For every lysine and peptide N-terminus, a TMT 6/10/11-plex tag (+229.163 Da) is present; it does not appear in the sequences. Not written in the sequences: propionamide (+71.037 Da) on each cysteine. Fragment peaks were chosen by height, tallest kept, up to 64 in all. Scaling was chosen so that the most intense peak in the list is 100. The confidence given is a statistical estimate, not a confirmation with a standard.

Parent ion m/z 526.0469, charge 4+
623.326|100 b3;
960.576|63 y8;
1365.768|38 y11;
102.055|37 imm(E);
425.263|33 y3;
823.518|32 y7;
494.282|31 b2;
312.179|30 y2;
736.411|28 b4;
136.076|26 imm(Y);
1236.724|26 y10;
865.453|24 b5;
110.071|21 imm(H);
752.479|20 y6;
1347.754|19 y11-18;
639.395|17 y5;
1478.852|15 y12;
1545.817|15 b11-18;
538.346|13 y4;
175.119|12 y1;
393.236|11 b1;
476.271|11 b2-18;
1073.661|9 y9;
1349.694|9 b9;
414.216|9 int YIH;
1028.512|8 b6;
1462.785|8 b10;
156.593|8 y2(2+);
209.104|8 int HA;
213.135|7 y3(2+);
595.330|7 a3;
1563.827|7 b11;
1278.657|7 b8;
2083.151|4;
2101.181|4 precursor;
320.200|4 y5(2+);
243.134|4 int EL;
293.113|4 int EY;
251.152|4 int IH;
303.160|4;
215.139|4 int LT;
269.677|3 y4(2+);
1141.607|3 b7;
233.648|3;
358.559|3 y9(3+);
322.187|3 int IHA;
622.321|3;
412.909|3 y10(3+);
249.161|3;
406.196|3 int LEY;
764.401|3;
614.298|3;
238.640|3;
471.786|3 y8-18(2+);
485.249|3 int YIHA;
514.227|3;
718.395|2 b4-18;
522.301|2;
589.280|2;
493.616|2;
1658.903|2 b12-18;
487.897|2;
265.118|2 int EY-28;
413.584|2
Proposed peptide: YTELEYIHALTLLHR, 99%
Calculated monoisotopic mass: 2100.1571 Da; Error: +0.7 ppm; Matched intensity: 95%; Protein match: Exocyst complex component 4 (Exoc4, O35382); Location: 921-935; Organism: Mus musculus

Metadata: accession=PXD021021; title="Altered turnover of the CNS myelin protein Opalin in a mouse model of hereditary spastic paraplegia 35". The sample under study is from Mus musculus. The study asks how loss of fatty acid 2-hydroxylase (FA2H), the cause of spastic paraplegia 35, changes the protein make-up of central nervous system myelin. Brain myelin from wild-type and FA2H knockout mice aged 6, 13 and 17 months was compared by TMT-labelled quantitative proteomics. The sample: material: brain myelin; mixed conditions: wild type and FA2H knockout at 6, 13 and 17 months. Protease for the digest: trypsin. The instrument in this experiment was LTQ Orbitrap Velos. Note that fragments of known charge are reported as if singly charged.